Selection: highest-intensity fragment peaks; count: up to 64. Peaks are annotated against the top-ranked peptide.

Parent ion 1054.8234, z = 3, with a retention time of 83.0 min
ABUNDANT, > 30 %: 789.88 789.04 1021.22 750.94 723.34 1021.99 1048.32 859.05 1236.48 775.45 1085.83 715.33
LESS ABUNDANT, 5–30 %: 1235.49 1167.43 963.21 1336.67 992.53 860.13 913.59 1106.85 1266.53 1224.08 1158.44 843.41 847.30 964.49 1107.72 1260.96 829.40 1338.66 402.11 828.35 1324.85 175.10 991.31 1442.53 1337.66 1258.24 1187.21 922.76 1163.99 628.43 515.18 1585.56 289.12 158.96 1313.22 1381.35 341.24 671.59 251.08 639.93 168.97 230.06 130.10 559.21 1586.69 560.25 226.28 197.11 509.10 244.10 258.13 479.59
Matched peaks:
y1 175.10
a3 230.06
b3 258.13
y2 289.12
y3 402.11
y4 515.18
y5 628.43
y6 715.33
b14^2 789.88
y7 828.35
b15-H2O^2 829.40
b17^2 964.49
y10 1235.49
b23^2 1324.85
y11 1336.67
y11 M+1 1337.66
b24^2 1381.35
Interpretation: VGTRCCTKPESERMPC[+47.9847]TEDYLSLILNR
Certainty: 65%
Also possible: VGTRC[+47.9847]CTKPESERMPCTEDYLSLILNR, 10%; VGTRCC[+47.9847]TKPESERMPCTEDYLSLILNR, 10%
From protein: Albumin (ALB, P02769)
Protein positions: 456-482
Taxon: Bos taurus

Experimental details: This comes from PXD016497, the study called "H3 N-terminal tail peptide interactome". Taxon: Xenopus laevis. Sample details: material: egg extract; extract: biotinylated H3.3 N-terminal tail peptide pull-down, streptavidin beads. The peptides result from digestion with trypsin. Precursors were fragmented using HCD; instrument: Orbitrap Fusion. Expect fragment mass errors of up to 0.5 m/z.